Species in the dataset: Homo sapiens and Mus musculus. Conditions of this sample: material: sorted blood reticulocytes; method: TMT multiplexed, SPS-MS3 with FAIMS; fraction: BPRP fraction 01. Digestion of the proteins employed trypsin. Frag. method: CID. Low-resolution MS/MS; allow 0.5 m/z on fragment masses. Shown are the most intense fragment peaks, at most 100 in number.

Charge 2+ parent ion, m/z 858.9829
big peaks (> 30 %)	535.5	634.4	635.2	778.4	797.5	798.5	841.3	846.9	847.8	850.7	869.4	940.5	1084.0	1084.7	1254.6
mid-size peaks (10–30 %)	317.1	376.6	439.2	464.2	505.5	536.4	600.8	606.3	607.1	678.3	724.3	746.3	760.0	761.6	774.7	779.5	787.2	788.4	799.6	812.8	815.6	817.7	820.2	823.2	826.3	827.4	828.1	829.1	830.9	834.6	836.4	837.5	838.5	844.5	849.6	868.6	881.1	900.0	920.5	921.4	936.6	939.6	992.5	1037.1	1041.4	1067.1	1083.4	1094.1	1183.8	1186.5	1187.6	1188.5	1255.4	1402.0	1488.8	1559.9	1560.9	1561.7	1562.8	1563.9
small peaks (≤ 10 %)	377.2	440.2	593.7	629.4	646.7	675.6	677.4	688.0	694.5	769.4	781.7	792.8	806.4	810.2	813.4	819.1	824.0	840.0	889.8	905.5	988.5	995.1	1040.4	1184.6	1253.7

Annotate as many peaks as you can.
b1 317.1
b2 464.2
y2 505.5
b3 535.5
b3 isotope 536.4
y3 606.3
b4 634.4
y4 677.4
y5-NH3 761.6
a5 769.4
y5 778.4
b5 797.5
b5 isotope 798.5
y6 849.6
b6 868.6
y7 920.5
b7 939.6
y10 1253.7

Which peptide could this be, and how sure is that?
(+229.16)-SFAVYAATATEK(+229.16)
Confidence: 99%